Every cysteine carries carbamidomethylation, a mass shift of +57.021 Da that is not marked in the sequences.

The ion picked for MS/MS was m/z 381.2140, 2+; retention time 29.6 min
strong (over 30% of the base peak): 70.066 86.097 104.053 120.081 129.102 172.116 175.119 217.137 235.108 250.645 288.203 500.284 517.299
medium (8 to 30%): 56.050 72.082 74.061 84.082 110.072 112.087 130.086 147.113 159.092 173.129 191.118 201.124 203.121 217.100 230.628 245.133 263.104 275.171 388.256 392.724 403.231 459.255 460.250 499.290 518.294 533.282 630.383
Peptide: MIELGAK
Match probability: 99%
Theoretical neutral mass: 760.4153 Da | Matched intensity: 41% | Species: Frankia alni | Precursor neutral mass: 760.413 Da
Annotation: 84.082 is imm(K-NH3) | 86.097 is imm(L/I) | 104.053 is imm(M) | 129.102 is y1-H2O | 130.086 is y1-NH3 | 147.113 is y1 | 201.124 is y2-NH3 | 217.137 is a2 | 245.133 is b2 | 275.171 is y3 | 388.256 is y4 | 499.290 is y5-H2O | 517.299 is y5 | 630.383 is y6

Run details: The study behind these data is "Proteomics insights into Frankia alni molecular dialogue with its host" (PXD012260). Material from Frankia alni ACN14a was analysed. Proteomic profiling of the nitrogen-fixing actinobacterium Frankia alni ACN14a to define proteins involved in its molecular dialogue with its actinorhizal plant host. Enzyme used for proteolysis: trypsin. Acquisition was done on Q Exactive.